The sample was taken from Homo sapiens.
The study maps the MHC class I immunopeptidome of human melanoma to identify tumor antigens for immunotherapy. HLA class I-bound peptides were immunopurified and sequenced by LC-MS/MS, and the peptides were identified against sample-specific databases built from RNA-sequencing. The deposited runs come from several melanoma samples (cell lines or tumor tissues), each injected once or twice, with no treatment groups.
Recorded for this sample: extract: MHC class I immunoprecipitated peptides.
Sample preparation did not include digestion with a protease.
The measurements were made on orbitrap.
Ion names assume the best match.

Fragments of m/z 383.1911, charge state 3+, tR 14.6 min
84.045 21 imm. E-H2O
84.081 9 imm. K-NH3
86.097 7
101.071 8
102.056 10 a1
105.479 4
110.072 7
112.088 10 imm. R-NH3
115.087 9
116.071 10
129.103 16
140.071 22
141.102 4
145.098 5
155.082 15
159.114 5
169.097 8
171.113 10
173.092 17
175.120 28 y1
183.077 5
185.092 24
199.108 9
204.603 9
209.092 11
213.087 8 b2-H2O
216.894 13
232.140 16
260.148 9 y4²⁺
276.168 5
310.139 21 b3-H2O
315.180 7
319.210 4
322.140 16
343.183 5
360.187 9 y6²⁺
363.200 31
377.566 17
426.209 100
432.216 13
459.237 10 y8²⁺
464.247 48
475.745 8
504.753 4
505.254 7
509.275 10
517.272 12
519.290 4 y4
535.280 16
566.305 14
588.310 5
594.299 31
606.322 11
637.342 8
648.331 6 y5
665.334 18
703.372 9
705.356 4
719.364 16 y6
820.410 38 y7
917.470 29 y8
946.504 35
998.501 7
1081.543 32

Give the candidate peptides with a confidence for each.
ETPTAESKER
Est. probability: 99%

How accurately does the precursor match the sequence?
Error -0.2 ppm vs. calculated m/z 383.1912.

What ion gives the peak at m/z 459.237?
m/z 459.237, ion y8²⁺, the last 8 residues (PTAESKER), charge 2+.

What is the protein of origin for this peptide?
Transforming acidic coiled-coil-containing protein 3 (TACC3, Q9Y6A5), residues 480 to 489.